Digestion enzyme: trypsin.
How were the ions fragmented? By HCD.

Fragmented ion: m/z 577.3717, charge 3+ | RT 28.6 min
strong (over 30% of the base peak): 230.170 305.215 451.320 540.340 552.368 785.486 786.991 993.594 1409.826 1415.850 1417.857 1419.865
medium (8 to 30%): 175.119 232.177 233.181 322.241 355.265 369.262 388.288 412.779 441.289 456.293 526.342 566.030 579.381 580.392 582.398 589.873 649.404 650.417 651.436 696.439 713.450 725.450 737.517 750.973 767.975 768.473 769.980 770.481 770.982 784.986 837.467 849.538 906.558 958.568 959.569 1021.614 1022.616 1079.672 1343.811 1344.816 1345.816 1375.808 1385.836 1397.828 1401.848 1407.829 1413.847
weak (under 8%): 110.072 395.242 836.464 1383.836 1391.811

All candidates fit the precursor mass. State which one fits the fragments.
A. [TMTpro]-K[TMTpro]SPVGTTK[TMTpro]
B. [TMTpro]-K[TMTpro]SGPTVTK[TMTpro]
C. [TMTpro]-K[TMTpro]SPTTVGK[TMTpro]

B
b and y ions matched to peaks: 8 for A, 13 for B and 6 for C.

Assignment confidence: near certain
Fragment annotation: 451.320 is y1 +K[TMTpro], 552.368 is y2 +T, 651.436 is y3 +V, 849.538 is y5 +PT, 906.558 is y6 +G, 993.594 is y7 +S, 737.517 is b1 +[TMTpro]-K[TMTpro], 369.262 is b1 2+, 412.779 is b2 2+ +S, 441.289 is b3 2+ +G, 1079.672 is b5 +PT, 540.340 is b5 2+, 589.873 is b6 2+ +V, 305.215 is tag ion